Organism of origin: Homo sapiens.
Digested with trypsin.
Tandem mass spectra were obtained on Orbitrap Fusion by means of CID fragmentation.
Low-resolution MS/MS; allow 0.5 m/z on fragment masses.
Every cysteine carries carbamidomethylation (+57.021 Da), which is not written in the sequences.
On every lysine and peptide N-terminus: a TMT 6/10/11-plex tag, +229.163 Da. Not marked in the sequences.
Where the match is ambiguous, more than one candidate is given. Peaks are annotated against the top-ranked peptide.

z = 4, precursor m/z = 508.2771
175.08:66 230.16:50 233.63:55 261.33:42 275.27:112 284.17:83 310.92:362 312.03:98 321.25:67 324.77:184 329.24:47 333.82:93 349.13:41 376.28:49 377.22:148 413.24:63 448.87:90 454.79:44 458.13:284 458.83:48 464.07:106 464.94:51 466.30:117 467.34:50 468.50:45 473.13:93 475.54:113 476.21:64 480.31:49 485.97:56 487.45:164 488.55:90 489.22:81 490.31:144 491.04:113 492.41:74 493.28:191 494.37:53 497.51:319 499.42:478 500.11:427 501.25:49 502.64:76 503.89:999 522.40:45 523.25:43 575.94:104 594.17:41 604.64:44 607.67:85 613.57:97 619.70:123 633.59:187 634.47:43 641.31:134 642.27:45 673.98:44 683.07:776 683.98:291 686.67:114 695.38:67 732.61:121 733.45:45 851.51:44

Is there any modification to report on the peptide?
No.

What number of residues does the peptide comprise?
15 residues in total.

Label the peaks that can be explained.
{"y1": 175.08, "y3": 413.24, "y5": 641.31, "y8²⁺": 497.51, "y9²⁺": 575.94, "y10²⁺": 633.59, "y11²⁺": 683.07, "y12²⁺": 732.61, "b1": 329.24, "b2": 466.30, "b3²⁺": 284.17, "b4²⁺": 333.82, "b10²⁺": 695.38, "b10³⁺": 464.07, "p-H2O⁴⁺": 503.89, "b2 M+1": 467.34, "y5 M+1": 642.27}

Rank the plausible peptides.
- VHTVVDRPQQPMTHR - secure, 99%

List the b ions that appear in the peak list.
b1, b2, b3, b4 and b10.

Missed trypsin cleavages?
Count: 0.